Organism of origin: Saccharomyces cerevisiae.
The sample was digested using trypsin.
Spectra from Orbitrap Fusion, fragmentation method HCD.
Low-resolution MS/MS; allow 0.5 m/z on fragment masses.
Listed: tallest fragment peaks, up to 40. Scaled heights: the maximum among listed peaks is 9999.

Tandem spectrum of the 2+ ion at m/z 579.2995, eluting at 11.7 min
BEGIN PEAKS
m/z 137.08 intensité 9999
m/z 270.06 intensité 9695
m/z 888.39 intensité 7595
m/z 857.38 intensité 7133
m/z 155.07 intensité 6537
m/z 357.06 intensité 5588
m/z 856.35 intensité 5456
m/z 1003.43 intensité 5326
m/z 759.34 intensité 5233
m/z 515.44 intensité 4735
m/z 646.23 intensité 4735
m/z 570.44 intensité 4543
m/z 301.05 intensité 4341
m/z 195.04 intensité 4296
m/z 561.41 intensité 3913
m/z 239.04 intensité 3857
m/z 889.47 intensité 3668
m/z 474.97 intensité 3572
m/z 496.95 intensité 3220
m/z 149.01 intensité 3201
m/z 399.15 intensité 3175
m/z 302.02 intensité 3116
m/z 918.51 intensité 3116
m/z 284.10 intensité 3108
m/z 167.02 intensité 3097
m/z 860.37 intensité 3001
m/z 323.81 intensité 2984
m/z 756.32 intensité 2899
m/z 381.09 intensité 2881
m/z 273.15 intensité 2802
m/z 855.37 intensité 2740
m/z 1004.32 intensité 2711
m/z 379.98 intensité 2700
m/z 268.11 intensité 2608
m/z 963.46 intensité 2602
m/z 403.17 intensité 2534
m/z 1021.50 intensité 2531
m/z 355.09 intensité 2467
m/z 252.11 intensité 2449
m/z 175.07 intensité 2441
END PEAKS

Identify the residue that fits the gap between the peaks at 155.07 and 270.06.
The gap equals 114.99 and corresponds to aspartate (D), which has a residue mass of 115.03.

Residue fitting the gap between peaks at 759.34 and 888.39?
The residue matching the gap of 129.05 is glutamate (E), residue mass 129.04.

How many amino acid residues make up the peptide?
Its length is 9 residues.

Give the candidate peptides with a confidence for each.
R[+10.0083]TYNTLEDK[+8.0142] [99%]

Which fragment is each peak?
137.08 = y1-H2O; 270.06 = y2; 888.39 = b7; 155.07 = y1; 1003.43 = b8; 759.34 = b6; 646.23 = b5; 570.44 = precursor-H2O²⁺; 889.47 = b7 M+1; 399.15 = y3; 323.81 = b5²⁺; 381.09 = y3-H2O; 273.15 = b4²⁺; 1004.32 = b8 M+1; 268.11 = b2; 403.17 = a3; 355.09 = y6-H2O²⁺; 252.11 = y2-H2O

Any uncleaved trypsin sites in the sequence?
No.

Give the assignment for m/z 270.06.
The peak at m/z 270.06 comes from y2, that is, the last 2 residues (DK), charge 1+.